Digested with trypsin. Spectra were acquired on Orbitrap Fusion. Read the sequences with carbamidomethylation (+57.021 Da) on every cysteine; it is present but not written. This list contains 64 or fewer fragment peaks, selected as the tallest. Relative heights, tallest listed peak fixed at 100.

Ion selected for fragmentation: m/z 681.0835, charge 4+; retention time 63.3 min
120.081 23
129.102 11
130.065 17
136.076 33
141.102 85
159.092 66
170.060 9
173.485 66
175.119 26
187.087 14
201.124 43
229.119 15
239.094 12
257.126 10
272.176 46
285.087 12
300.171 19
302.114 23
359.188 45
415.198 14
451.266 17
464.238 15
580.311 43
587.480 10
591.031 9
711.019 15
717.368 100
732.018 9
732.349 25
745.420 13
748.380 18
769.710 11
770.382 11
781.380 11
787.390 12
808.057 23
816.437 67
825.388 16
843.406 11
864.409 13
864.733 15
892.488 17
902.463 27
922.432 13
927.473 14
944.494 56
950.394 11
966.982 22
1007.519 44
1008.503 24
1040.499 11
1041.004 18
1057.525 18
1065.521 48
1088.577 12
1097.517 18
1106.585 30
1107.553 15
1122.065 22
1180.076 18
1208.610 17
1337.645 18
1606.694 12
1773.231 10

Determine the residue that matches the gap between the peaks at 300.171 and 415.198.
The distance between the peaks is 115.027, which fits the residue mass of aspartate (D), 115.027.

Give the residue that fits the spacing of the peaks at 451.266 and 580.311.
The gap is 129.045, which matches glutamate (E), residue mass 129.043.

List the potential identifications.
IWDLNM(ox)ENRPVETYQVHEYLR
Estimated confidence: near certain, 99%

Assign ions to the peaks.
m/z 136.076: Y immonium
m/z 159.092: W immonium
m/z 175.119: y1+
m/z 201.124: internal DL-CO
m/z 229.119: internal DL
m/z 272.176: a2+
m/z 300.171: b2+
m/z 302.114: internal WD
m/z 359.188: y5++
m/z 415.198: b3+
m/z 451.266: y3+
m/z 464.238: y7-NH3++
m/z 580.311: y4+
m/z 717.368: y5+
m/z 732.018: y17+++
m/z 769.710: y18+++
m/z 808.057: y19+++
m/z 816.437: y6+
m/z 902.463: y14++
m/z 927.473: y7-NH3+
m/z 944.494: y7+
m/z 966.982: y15++
m/z 1008.503: y16-CH4SO++
m/z 1040.499: y16++
m/z 1041.004: y16++ isotope
m/z 1065.521: y17-CH4SO++
m/z 1097.517: y17++
m/z 1107.553: y8+
m/z 1208.610: y9+
m/z 1337.645: y10+

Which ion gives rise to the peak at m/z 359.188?
For m/z 359.188, the assignment is y5++: the last 5 residues (HEYLR), charge 2+.